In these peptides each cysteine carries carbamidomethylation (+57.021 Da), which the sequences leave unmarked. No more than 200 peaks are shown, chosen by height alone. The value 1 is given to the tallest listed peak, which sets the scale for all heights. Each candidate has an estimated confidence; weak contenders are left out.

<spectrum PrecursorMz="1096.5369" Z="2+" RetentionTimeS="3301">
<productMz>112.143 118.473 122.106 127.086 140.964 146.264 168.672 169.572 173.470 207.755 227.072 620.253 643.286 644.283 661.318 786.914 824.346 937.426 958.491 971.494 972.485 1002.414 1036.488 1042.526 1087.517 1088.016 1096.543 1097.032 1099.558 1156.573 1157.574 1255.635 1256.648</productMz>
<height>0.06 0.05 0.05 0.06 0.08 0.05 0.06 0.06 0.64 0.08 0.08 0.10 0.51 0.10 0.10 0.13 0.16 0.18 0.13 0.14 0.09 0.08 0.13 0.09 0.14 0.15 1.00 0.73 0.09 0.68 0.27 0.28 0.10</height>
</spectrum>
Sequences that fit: {"FEDIDGFLVGGASLKPEFHN": "90%"}
Modified residues: none
Error: +0.3 ppm
Matched intensity: 64%
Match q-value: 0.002
Source protein: Triosephosphate isomerase (tpi1, B6K664)
Species: Schizosaccharomyces japonicus
Observed mass: 2191.059 Da
Order not fixed by the main ion series: F1-E2, D3-D5, G6-F7, S13-K15, P16-N20
What each peak is:
b5+	620.253
y5+	643.286
y15++	786.914
b7+	824.346
b8+	937.426
y18++	958.491
y8+	971.494
b9+	1036.488
y9+	1042.526
precursor-H2O++	1087.517
precursor-H2O++ isotope	1088.016
precursor++	1096.543
y10+	1099.558
y11+	1156.573
y11+ isotope	1157.574
y12+	1255.635
y12+ isotope	1256.648

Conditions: Sample origin: Schizosaccharomyces japonicus. The sample: material: vegetative cells; genotype: Pab2-TurboID fusion; treatment: bait: Pab2-TurboID proximity labeling; extract: streptavidin enrichment of biotinylated proteins. enzyme=trypsin. Spectra from Orbitrap Fusion, fragmentation method HCD.